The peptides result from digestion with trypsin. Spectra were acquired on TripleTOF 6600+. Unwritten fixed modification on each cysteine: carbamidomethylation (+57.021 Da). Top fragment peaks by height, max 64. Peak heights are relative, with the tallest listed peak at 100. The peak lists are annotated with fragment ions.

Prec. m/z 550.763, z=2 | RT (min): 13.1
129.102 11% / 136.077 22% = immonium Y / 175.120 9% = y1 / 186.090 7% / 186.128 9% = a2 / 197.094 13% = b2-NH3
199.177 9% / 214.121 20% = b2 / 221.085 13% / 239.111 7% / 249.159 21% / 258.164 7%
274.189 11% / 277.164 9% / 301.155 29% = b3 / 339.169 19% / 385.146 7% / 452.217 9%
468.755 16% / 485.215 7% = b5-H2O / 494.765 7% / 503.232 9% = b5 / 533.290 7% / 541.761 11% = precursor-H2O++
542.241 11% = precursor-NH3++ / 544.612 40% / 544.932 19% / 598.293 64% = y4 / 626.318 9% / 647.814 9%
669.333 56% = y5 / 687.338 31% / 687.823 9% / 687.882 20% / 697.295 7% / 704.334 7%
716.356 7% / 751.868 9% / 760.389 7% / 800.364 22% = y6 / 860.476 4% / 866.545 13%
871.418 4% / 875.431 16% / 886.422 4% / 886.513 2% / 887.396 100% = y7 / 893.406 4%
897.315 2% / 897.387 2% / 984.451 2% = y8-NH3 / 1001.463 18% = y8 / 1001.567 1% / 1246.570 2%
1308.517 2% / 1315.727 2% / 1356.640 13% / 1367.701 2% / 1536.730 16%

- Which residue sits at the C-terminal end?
  The residue is arginine (R).

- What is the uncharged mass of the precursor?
  It is 1099.511 Da, since (m/z − 1.00728) × 2 gives that value.

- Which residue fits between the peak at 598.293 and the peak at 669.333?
  Difference 71.040, in line with alanine (A) (residue mass 71.037).

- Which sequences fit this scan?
  VNSMAPYYR
Confidence: 99%

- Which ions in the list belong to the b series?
  b2, b3 and b5.

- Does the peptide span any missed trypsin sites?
  It has none.